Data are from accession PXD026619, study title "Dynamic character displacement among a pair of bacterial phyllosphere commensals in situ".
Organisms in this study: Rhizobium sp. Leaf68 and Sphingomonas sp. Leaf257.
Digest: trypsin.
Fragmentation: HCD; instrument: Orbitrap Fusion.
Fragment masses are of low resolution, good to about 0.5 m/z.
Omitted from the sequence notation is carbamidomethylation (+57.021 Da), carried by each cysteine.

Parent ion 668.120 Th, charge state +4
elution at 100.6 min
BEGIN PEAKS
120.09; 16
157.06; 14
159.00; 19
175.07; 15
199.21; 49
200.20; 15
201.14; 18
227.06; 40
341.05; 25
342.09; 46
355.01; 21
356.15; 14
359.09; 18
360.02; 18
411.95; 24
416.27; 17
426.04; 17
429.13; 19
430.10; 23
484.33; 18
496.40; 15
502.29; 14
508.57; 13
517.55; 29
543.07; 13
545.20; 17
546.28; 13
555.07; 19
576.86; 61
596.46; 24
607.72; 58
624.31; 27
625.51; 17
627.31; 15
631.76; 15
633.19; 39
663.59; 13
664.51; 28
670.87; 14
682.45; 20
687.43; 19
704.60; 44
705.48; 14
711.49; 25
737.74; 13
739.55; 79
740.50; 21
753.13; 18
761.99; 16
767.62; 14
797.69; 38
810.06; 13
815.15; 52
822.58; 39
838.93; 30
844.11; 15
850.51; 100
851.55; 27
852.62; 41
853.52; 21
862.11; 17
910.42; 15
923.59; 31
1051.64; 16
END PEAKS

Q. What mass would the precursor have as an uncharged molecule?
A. It is 2668.451 Da, since (m/z − 1.00728) × 4 gives that value.

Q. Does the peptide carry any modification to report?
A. Modifications to report: none.

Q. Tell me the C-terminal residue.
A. Arginine (R)

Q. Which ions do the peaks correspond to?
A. 175.07 -> y1, 416.27 -> y4, 545.20 -> y5, 682.45 -> y6, 342.09 -> y6(2+), 739.55 -> y7, 852.62 -> y8, 923.59 -> y9, 1051.64 -> y10, 576.86 -> y11(2+), 633.19 -> y12(2+), 704.60 -> y14(2+), 797.69 -> y16(2+), 862.11 -> y17(2+), 910.42 -> y18(2+), 607.72 -> y18(3+), 815.15 -> y23(3+), 227.06 -> b2, 496.40 -> b4, 664.51 -> b6, 850.51 -> b7, 426.04 -> b7(2+), 596.46 -> b10(2+), 810.06 -> b15(2+), 199.21 -> a2, 159.00 -> imm(W), 740.50 -> y7+i, 851.55 -> b7+i, 853.52 -> y8+i

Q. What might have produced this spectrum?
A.
#1 LLLRPAWPEDAAALTQAIGHEAVAR [very strong]

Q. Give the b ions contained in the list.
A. b2, b4, b6, b7, b10 and b15.

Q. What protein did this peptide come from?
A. GNAT family N-acetyltransferase (N4G62_08085, A0ABU5LPX7, Sphingomonas sanguinis), residues 8 to 32.

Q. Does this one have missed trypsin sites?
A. Missed cleavages: none.

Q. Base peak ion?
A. Ion: b7. m/z: 850.51. Corresponds to the first 7 residues (LLLRPAW), charge 1+.